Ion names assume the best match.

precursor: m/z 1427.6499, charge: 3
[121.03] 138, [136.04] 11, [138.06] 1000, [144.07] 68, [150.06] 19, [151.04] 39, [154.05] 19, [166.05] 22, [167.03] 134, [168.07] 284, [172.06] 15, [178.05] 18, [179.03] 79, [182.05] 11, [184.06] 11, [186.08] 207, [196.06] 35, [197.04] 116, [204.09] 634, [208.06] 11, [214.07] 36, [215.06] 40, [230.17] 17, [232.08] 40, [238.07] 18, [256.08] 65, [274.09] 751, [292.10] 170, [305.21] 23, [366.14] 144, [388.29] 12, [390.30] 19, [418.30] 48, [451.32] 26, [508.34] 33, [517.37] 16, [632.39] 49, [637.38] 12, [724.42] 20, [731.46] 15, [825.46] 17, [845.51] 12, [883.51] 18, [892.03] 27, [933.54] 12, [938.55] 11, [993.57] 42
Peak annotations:
451.32 → y1 +K(+304.21)
508.34 → y2 +G
637.38 → y3 +E
724.42 → y4 +S
825.46 → y5 +T
938.55 → y6 +L
418.30 → b1 +(+304.21)-I
517.37 → b2 +V
632.39 → b3 +D
731.46 → b4 +V
845.51 → b5 +N
390.30 → a1
138.06 → oxonium HexNAc fragment
144.07 → oxonium HexNAc fragment
168.07 → oxonium HexNAc-2H2O
186.08 → oxonium HexNAc-H2O
204.09 → oxonium HexNAc
274.09 → oxonium NeuAc-H2O
292.10 → oxonium NeuAc
366.14 → oxonium HexHexNAc
892.03 → Y0++
993.57 → Y1++
305.21 → cleaved tag
Leading candidate: (+304.21)-IVDVN(+2495.87)LTSEGK(+304.21) isolated at M+2 (0.90)
PTMs: a TMTpro tag on the N-terminus, an N-glycan of composition HexNAc4Hex5NeuAc3 on N5 and a TMTpro tag on K11 | Molecular formula: C161[13C]14H290N22[15N]4O94 | Monoisotopic mass: 4277.9063 Da | Intensity explained: 80% | Cleavages seen: 10 of 10 | From protein: Transmembrane 9 superfamily member 3 (Tm9sf3, Q9ET30) | Measured neutral mass: 4279.928 Da (M+2 peak) | Residues whose order the peaks leave open: none

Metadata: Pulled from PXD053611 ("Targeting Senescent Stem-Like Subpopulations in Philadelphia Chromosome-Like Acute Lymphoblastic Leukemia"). The analysed material came from Mus musculus. Experimental condition: run type: fraction series; material: leukemia cells from xenograft; health: CRLF2-rearranged Ph-like B-cell acute lymphoblastic leukemia; treatment: ruxolitinib in vivo; extract: TiO2 phosphopeptide enrichment; mixed channels: ruxolitinib 0, 3, 7, 28, 56 days in two xenograft models; fraction: 20. The proteins underwent trypsin digestion. Instrument: Q Exactive HF, HCD.